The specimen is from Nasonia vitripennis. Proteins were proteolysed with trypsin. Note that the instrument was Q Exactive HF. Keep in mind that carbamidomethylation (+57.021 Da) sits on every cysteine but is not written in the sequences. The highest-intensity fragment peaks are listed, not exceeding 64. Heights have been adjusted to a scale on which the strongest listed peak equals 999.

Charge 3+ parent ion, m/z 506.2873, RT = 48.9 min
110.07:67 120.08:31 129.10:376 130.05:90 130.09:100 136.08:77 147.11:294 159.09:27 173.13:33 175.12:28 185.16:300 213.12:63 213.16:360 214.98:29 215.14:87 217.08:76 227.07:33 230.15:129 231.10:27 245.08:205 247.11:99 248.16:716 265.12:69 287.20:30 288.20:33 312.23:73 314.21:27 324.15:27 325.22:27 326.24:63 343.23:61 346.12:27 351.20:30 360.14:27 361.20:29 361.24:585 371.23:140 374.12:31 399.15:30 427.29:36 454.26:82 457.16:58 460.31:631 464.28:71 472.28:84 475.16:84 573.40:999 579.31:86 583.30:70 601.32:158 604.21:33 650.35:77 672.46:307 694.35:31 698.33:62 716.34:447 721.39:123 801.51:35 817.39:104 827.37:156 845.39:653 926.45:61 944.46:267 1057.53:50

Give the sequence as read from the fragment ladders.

The precursor at m/z 506.2873, charge 3+, has a neutral mass of 1515.840 Da.

Take water plus a proton (19.018) as the start and read the y series from the C-terminus:
y1 147.11: +128.09 = K
y2 248.16: +101.05 = T
y3 361.24: +113.08 = L/I
y4 460.31: +99.07 = V
y5 573.40: +113.09 = L/I
y6 672.46: +99.06 = V
y7 801.51: +129.05 = E
Whole peptide (MH+) minus the last y ion: 715.34 = a stretch that the mass alone does not identify

b series, N-terminal residue first, counted from a proton (1.007):
b? 371.23: +370.22 = a stretch that the mass alone does not identify
b? 472.28: +101.05 = T
b? 601.32: +129.04 = E
b? 716.34: +115.02 = D
b? 845.39: +129.05 = E
b? 944.46: +99.07 = V

These singly charged ions give only part of the sequence: [370.22]TEDEVLVLTK. Mass does not tell L from I, so L stands for either.

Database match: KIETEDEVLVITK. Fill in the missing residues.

370.22 Da is KIE, whose residues add up to 370.222.
Calculated mass 1515.840 Da; observed 1515.840 Da.

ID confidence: firm, 99%
Interpreted peaks: y1 = 147.11 | y2 = 248.16 | y3 = 361.24 | y4 = 460.31 | y5 = 573.40 | y5++ = 287.20 | y6 = 672.46 | y7 = 801.51 | b3 = 371.23 | b4 = 472.28 | b5 = 601.32 | b6 = 716.34 | b7 = 845.39 | b8 = 944.46 | y1-H2O = 129.10 | y1-NH3 = 130.09 | y2-H2O = 230.15 | b4-H2O = 454.26 | b5-H2O = 583.30 | b6-H2O = 698.33 | b7-H2O = 827.37 | b8-H2O = 926.45 | a3 = 343.23 | a7 = 817.39 | internal-VL-CO = 185.16 | internal-VL = 213.16 | internal-IT = 215.14 | internal-ED-CO = 217.08 | internal-ED-H2O = 227.07 | internal-ET = 231.10 | internal-ED = 245.08 | internal-VLV = 312.23 | internal-VIT = 314.21 | internal-LVI = 326.24 | internal-TED = 346.12 | internal-ETE = 360.14 | internal-EDE = 374.12 | internal-ETED = 475.16